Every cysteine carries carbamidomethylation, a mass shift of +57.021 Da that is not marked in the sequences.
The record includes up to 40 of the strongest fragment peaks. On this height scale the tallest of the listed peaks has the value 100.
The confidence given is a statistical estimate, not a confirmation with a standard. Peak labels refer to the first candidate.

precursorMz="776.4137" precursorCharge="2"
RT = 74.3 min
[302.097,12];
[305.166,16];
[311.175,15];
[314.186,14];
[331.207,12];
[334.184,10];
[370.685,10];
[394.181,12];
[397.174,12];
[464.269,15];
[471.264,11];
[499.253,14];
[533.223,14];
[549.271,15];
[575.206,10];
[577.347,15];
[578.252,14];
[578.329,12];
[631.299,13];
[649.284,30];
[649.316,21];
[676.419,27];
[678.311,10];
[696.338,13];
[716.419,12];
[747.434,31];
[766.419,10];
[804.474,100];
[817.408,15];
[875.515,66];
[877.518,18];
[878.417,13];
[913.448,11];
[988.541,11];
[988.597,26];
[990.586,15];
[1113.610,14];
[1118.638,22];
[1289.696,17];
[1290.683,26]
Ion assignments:
ion	m/z
y2-NH3	305.17
y4	464.27
y5	577.35
y6	676.42
y8	804.47
y9	875.52
y10	988.60
y13	1289.70
Best hit: VYDGELAGAVLAAFR 0.99
PTMs: none
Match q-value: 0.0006

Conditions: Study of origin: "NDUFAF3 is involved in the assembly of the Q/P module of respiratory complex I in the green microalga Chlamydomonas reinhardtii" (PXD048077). The sample was sourced from Chlamydomonas reinhardtii. Conditions of this sample: material: purified mitochondria; extract: immunoprecipitation eluate. Protein digestion was performed with trypsin. Measurements were performed with Q Exactive as the instrument.